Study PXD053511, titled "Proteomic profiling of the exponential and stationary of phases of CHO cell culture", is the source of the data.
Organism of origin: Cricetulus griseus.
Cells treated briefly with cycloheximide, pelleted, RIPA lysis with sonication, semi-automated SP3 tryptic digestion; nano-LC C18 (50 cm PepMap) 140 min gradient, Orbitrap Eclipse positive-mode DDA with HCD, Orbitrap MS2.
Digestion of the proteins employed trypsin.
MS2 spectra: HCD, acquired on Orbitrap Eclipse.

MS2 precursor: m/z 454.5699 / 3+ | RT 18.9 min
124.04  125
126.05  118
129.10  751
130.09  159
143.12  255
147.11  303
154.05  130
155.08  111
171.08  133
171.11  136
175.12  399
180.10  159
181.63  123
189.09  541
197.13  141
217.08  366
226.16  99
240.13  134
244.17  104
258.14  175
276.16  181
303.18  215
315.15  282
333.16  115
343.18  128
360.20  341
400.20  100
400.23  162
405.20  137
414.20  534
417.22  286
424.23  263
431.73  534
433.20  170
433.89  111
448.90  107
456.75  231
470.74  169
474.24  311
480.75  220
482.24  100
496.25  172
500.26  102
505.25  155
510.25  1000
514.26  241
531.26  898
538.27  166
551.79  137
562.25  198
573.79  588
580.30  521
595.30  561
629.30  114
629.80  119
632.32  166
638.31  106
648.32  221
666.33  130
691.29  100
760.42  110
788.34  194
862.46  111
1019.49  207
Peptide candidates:
#1 QNASVPVEHPQR (prob. 90%)
Modified residues: none; Error: +2.3 ppm; Intensity explained: 14%; Bond coverage: 5 of 11; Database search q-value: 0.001; Observed mass: 1360.688 Da
Peak annotations: 175.12 y1, 303.18 y2, 400.23 y3, 431.73 y7^2+, 448.90 prec-NH3^3+, 482.24 b5-H2O, 551.79 y10-NH3^2+, 648.32 y5-H2O, 666.33 y5, 862.46 y7